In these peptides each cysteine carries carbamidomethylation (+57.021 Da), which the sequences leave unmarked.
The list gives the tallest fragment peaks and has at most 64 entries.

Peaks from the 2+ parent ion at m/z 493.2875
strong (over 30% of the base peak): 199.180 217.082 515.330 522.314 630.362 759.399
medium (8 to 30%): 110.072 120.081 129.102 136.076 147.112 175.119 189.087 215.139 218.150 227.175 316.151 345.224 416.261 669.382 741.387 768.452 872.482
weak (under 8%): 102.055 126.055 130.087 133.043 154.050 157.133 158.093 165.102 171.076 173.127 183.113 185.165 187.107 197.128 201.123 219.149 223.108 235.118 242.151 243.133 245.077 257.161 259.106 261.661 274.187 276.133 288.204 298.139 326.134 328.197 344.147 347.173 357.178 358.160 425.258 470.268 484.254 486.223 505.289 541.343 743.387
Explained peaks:
* 102.055 = E immonium
* 158.093 = y1-17
* 175.119 = y1
* 199.180 = a2
* 215.139 = internal LE-28
* 217.082 = internal ED-28
* 227.175 = b2
* 242.151 = internal VAA
* 243.133 = internal LE
* 245.077 = internal ED
* 257.161 = y2-17
* 274.187 = y2
* 326.134 = internal EDV-18
* 328.197 = y3-17
* 344.147 = internal EDV
* 345.224 = y3
* 357.178 = internal DVAA
* 358.160 = internal LED
* 416.261 = y4
* 515.330 = y5
* 630.362 = y6
* 741.387 = y7-18
* 759.399 = y7
* 872.482 = y8
Peptide: LLEDVAAVR, 99%
PTMs: none
Chemical formula: C43H76N12O14
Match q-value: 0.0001
From protein: Exocyst complex component 3-like 2 (Exoc3l2, D3YUP5)
Residues: 309-317
Residues whose order the peaks leave open: none

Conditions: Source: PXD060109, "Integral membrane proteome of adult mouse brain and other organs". Material from Mus musculus was analysed. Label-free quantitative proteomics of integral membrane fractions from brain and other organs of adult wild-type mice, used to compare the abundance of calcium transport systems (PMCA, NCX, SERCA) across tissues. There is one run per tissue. Cleavage enzyme: trypsin.